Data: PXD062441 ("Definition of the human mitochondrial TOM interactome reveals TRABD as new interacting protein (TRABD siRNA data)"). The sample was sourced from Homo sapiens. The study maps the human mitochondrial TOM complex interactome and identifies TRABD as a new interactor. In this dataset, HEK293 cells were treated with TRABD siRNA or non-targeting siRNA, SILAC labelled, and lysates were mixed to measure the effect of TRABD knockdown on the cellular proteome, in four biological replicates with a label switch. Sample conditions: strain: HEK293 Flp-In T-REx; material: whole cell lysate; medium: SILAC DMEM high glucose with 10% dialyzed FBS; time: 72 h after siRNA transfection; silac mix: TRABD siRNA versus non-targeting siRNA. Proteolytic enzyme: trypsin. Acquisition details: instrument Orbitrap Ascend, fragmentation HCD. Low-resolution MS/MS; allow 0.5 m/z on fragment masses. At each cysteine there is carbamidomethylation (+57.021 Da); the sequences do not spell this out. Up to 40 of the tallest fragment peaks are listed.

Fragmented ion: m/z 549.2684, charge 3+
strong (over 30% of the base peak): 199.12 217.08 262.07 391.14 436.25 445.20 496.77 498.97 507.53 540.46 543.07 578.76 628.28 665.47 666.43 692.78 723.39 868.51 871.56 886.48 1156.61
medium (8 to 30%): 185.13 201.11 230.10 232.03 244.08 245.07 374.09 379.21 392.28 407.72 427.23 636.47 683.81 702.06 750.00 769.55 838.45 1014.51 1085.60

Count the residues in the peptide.
Its length is 14 residues.

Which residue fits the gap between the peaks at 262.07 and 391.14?
A residue mass of 129.04, that of glutamate (E), matches the observed gap of 129.07.

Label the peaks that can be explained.
- y1, 185.13
- b2-H2O, 244.08
- b2-NH3, 245.07
- b2, 262.07
- b3-NH3, 374.09
- b3, 391.14
- y3, 392.28
- b9-H2O²⁺, 496.77
- y8²⁺ or y4, 507.53
- y10²⁺, 578.76
- y5, 636.47
- y12-H2O²⁺, 683.81
- y12²⁺, 692.78
- y6, 723.39
- y13²⁺, 750.00
- y7, 886.48
- y8, 1014.51
- y9, 1085.60
- y10, 1156.61

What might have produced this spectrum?
FNEVAAQYSEDK[+8.0142]AR[+10.0083], secure

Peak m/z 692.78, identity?
The annotation at m/z 692.78 is y12²⁺, which stands for the last 12 residues (EVAAQYSEDKAR), charge 2+.

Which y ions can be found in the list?
y1, y3, y5, y6, y7, y8, y9, y10, y12 and y13.